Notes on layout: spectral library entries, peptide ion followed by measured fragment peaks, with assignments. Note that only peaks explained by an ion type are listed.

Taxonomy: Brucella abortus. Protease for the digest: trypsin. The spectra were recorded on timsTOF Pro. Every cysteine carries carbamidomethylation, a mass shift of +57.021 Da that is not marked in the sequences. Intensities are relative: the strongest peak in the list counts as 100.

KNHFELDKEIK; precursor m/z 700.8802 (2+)
260.195 3 y2
308.170 1 y5-NH3++
389.238 2 y3
517.331 2 y4
571.309 2 y9-NH3++
579.813 6 y9++
615.337 2 y5-NH3
619.322 2 b10-NH3++
636.839 5 y10++
741.410 3 a6
769.409 1 b6
856.479 2 y7-H2O
884.427 2 b7
1021.555 1 y8
1254.649 10 b10
1400.758 100 precursor
Chance of being right: 0.99

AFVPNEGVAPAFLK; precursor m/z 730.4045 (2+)
514.281 5 y10-H2O++
562.810 5 y11-H2O++
568.274 18 internal PNEGVA
571.814 100 y11++
575.359 15 y5
621.350 8 y12++
621.850 9 y12++ 13C
646.391 28 y6
658.312 7 b6
931.529 5 y9
1045.584 10 y10
1142.632 14 y11
Chance of being right: 0.99

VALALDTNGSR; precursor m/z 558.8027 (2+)
229.117 3 internal LD
284.198 6 b3
355.236 9 b4
369.251 6 internal ALAL
473.754 4 y9++
517.242 6 y5-NH3
534.264 53 y5
631.288 5 y6-H2O
632.266 6 y6-NH3
649.293 75 y6
745.350 6 y7-NH3
762.375 100 y7
815.394 15 y8-H2O
833.410 88 y8
837.451 7 b9-H2O
946.497 26 y9
1017.530 5 y10
Chance of being right: 0.99

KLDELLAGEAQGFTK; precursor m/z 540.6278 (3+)
306.146 6 internal GFT
333.156 6 internal QGF
339.203 30 b3-H2O
357.216 15 b3
358.162 10 internal LDE
392.237 7 b7++
434.203 9 internal QGFT
452.253 48 y4
454.726 9 y9++
468.247 9 b4-H2O
471.245 36 internal LDEL
486.255 31 b4
562.297 15 y5-H2O
580.309 77 y5
581.334 20 b5-H2O
599.340 80 b5
651.347 71 y6
684.430 38 a6
694.414 7 b6-H2O
695.388 6 b6-NH3
712.424 68 b6
780.392 29 y7
783.460 6 b7
819.392 18 y8-H2O
837.412 100 y8
840.472 42 b8
891.431 13 y9-NH3
908.448 66 y9
969.525 22 b9
Chance of being right: 0.99